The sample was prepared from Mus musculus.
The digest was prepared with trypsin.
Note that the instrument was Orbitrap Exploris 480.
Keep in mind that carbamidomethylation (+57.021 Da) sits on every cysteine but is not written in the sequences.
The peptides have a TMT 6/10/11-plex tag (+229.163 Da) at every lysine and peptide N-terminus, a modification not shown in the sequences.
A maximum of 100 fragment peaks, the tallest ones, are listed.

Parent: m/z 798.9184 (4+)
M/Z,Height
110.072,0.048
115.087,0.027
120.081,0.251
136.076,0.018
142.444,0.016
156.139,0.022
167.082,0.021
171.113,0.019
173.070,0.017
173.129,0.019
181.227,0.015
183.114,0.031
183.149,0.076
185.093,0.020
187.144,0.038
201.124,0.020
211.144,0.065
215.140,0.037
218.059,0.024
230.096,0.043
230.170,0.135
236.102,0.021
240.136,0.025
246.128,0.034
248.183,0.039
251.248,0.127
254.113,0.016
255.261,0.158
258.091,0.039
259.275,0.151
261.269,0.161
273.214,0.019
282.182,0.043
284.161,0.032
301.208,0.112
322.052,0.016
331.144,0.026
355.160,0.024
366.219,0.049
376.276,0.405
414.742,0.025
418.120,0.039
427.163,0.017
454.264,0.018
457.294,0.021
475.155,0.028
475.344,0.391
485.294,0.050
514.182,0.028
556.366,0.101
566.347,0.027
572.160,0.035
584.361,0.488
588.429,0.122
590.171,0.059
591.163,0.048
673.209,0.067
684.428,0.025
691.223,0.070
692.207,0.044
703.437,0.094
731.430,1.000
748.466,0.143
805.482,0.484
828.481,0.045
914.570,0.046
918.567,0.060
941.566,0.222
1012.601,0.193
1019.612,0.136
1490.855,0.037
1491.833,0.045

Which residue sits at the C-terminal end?
Lysine (K)

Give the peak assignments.
376.276,y1
475.344,y2
588.429,y3
748.466,y4
805.482,y5
918.567,y6
1019.612,y7
1490.855,y12
301.208,b1
485.294,b3
584.361,b4
731.430,b5
828.481,b6
941.566,b7
1012.601,b8
366.219,y4-NH3(2+)
566.347,b4-H2O
273.214,a1
457.294,a3
556.366,a4
703.437,a5
167.082,PS-H2O internal
171.113,LG internal
173.129,TV-CO internal
183.114,TV-H2O internal
183.149,PL-CO internal
185.093,PS internal
187.144,TL-CO internal
201.124,TV internal
211.144,PL internal
215.140,TL internal
218.059,CG internal
230.096,PC-CO internal
258.091,PC internal
282.182,PLA internal
284.161,PSV internal
331.144,LGC internal
418.120,PCC internal
590.171,PCCGD internal
691.223,PCCGDT internal
120.081,immonium F
230.170,cleaved tag

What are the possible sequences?
APSVFPLAPCCGDTPSSTVTLGCLVK
Reliability: 99%

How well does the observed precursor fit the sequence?
The error is +0.3 ppm relative to the theoretical m/z of 798.9181.